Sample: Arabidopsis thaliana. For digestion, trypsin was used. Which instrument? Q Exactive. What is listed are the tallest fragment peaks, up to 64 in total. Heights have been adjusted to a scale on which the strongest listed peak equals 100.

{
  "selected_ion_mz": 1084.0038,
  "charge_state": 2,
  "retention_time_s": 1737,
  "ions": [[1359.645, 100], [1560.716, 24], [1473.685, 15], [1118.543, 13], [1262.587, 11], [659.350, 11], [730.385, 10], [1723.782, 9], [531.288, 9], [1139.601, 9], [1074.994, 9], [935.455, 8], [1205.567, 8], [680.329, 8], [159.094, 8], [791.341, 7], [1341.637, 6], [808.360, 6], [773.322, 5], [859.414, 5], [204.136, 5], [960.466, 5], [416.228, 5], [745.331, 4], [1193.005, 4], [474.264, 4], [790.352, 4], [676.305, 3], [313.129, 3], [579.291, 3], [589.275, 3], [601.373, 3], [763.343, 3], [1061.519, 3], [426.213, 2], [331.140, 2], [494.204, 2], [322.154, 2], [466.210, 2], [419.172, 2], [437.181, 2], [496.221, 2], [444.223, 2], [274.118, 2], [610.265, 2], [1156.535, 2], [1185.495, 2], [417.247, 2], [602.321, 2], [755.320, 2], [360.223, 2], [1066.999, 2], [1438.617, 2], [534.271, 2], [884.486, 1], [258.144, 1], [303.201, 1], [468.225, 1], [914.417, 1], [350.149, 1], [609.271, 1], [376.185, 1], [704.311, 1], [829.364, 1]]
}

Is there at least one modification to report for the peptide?
No, none.

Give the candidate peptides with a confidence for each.
IGSWYSNPGSGTTEAGAGGGGVGK 0.99

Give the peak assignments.
1359.645 y(17), 1560.716 y(19), 1473.685 y(18), 1118.543 y(14), 1262.587 y(16), 659.350 y(9), 730.385 y(10), 1723.782 y(20), 531.288 y(7), 1074.994 prec-H2O++, 1205.567 y(15), 680.329 y(17)++, 159.094 imm W, 791.341 b(7)-NH3, 1341.637 y(17)-H2O, 808.360 b(7), 859.414 y(11), 204.136 y(2), 960.466 y(12), 416.228 a(4), 474.264 y(6), 790.352 b(7)-H2O, 676.305 b(6)-H2O, 313.129 GSW-H2O internal, 589.275 b(5)-H2O, 1061.519 y(13), 426.213 b(4)-H2O, 331.140 GSW internal, 494.204 GSWY internal, 322.154 WY-CO internal, 419.172 SWY-H2O internal, 437.181 SWY internal, 444.223 b(4), 274.118 SW internal, 417.247 y(5), 602.321 y(8), 360.223 y(4), 258.144 b(3), 303.201 y(3), 350.149 WY internal